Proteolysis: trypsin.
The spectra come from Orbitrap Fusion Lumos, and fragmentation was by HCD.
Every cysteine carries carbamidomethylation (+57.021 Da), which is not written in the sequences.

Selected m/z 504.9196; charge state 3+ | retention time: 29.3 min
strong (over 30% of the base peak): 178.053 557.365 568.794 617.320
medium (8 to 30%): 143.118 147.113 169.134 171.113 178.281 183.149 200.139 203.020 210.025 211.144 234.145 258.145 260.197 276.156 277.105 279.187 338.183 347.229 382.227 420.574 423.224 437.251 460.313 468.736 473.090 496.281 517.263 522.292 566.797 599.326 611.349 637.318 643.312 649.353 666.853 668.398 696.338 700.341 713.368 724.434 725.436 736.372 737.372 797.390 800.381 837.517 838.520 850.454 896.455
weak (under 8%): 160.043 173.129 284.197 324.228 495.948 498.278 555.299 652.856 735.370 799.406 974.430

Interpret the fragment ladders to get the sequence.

The precursor at m/z 504.9196 with charge 3+ has a neutral mass of 1511.737 Da.

y-ion ladder, read starting at the C-terminus, from H2O plus a proton (19.018):
y1 147.113: +128.095 = K
y2 276.156: +129.043 = E
y3 423.224: +147.068 = F
y4 522.292: +99.068 = V
y5 637.318: +115.026 = D
y6 800.381: +163.063 = Y
From the final y ion to the full peptide (MH+): 712.36 = a gap of unknown composition

b ladder, read from the N-terminal end, beginning with a proton (1.007):
b? 498.278: +497.271 = a gap of unknown composition
b? 599.326: +101.048 = T
b? 713.368: +114.042 = N

Sequence with mass gaps: (497.271 Da)TNYDVFEK.

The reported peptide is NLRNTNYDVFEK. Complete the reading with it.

497.271 = NLRN (calculated 497.271)
Total: 1511.737 Da calculated, 1511.737 Da from the precursor.

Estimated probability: 99%
Fragment matches: 147.113 = y1 | 200.139 = a2 | 258.145 = y2-18 | 276.156 = y2 | 423.224 = y3 | 498.278 = b4 | 522.292 = y4 | 599.326 = b5 | 637.318 = y5 | 643.312 = y10(2+) | 696.338 = b6-17 | 713.368 = b6 | 800.381 = y6 | 974.430 = b8-17